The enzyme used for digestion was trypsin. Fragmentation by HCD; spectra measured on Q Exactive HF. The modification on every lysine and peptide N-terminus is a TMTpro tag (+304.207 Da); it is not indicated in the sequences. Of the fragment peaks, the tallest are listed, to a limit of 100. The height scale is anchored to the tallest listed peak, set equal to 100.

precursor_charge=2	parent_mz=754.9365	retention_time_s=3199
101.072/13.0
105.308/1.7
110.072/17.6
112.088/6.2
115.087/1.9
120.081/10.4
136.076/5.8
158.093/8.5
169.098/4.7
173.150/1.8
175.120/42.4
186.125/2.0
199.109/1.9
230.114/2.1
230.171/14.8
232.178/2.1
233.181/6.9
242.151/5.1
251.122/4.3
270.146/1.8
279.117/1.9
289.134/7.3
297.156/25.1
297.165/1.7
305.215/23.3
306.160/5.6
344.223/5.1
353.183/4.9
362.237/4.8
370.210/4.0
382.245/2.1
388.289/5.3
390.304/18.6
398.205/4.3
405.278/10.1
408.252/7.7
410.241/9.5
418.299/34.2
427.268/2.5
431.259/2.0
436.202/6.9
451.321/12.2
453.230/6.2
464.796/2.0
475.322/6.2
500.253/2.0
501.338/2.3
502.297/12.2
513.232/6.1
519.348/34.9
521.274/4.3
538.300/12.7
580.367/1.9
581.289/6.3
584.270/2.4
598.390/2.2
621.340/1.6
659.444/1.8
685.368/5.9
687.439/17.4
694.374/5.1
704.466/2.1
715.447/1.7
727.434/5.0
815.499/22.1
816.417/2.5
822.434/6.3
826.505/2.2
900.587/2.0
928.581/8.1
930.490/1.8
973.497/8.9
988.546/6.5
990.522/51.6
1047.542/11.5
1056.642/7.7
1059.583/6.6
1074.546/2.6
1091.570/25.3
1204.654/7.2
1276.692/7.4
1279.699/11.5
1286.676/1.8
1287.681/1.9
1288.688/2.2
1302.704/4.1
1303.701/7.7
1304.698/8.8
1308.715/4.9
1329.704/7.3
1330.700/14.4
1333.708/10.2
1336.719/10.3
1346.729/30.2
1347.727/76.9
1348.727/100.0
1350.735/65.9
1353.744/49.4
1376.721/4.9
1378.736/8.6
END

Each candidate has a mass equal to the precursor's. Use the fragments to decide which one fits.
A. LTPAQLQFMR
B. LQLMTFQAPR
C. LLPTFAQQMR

(A)

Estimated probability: 0.99
Interpreted peaks: 101.07 = imm. Q; 112.09 = imm. R-NH3; 120.08 = imm. F; 158.09 = y1-NH3; 175.12 = y1; 270.15 = internal TPA; 289.13 = y2-NH3; 297.16 = internal PAQ; 305.22 = whole tag; 306.16 = y2; 370.21 = internal QLQ; 390.30 = a1; 398.21 = internal TPAQ; 410.24 = internal PAQL; 418.30 = b1; 436.20 = y3-NH3; 453.23 = y3; 501.34 = b2-H2O; 519.35 = b2; 538.30 = internal PAQLQ; 581.29 = y4; 598.39 = b3-H2O; 659.44 = a4; 685.37 = internal PAQLQF; 687.44 = b4; 694.37 = y5; 815.50 = b5; 822.43 = y6; 900.59 = a6; 928.58 = b6; 973.50 = y8-NH3; 990.52 = y8; 1056.64 = b7; 1074.55 = y9-NH3; 1091.57 = y9